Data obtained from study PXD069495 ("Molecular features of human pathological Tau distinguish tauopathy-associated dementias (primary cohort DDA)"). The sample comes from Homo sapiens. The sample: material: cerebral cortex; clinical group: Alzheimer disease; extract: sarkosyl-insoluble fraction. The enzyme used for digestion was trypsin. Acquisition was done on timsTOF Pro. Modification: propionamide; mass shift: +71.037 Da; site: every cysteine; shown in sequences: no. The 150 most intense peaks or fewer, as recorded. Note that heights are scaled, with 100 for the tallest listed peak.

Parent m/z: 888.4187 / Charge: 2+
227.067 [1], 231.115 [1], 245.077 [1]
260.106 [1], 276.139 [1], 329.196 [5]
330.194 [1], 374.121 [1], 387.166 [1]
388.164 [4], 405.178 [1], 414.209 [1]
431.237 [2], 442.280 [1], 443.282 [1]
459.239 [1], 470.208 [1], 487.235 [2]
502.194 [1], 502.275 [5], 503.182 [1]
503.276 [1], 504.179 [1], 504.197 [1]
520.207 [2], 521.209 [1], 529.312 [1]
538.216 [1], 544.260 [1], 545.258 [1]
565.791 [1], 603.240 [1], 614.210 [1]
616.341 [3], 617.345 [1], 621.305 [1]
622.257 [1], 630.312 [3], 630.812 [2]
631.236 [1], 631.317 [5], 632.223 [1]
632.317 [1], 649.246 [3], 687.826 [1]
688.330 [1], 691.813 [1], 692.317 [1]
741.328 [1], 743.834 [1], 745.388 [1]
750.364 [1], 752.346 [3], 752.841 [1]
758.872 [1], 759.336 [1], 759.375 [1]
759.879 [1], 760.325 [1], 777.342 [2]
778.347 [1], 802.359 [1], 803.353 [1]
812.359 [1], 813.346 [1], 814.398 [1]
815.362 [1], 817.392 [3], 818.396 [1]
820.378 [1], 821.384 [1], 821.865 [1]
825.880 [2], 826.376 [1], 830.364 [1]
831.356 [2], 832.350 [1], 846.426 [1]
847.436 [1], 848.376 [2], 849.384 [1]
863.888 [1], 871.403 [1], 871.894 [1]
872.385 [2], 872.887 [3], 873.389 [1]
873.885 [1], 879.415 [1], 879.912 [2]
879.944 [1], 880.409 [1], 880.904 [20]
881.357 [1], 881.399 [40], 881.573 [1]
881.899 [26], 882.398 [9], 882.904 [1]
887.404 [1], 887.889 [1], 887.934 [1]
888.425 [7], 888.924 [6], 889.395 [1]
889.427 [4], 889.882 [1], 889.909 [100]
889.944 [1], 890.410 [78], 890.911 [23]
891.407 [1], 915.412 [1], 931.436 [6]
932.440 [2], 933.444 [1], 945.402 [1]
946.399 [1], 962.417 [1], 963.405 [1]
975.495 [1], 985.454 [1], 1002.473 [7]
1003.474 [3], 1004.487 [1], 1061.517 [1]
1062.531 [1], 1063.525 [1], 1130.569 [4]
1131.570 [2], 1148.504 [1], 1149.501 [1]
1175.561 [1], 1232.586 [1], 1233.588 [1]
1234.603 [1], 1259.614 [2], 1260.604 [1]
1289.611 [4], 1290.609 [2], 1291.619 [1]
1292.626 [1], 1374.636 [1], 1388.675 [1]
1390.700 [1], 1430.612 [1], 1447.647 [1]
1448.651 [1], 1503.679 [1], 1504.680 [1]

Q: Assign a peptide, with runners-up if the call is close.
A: MQQVGGNSQTESSLPGR
How sure: 0.99
Also possible: none found

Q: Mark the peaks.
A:
260.11: b2
329.20: y3
388.16: b3
442.28: y4
443.28: y4 M+1
459.24: a4
470.21: b4-NH3
487.24: b4
529.31: y5
544.26: b5
616.34: y6
617.35: y6 M+1
745.39: y7
750.36: y15-NH3(2+)
758.87: y15(2+)
759.38: y15(2+) M+1
759.88: y15(2+) M+2
802.36: b8
814.40: y16-NH3(2+)
846.43: y8
847.44: y8 M+1
879.42: prec-H2O(2+)
879.91: prec-NH3(2+)
880.41: prec-NH3(2+) M+1
888.43: prec(2+)
888.92: prec(2+) M+1
889.43: prec(2+) M+2
1061.52: y10
1175.56: y11
1232.59: y12
1233.59: y12 M+1
1289.61: y13
1290.61: y13 M+1
1291.62: y13 M+2
1292.63: y13 M+3
1388.68: y14
1430.61: b14-NH3
1447.65: b14
1448.65: b14 M+1

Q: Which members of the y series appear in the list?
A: y3, y4, y5, y6, y7, y8, y10, y11, y12, y13, y14 and y15.

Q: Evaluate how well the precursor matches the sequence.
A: We calculate m/z 888.4207, so the error is -2.2 ppm.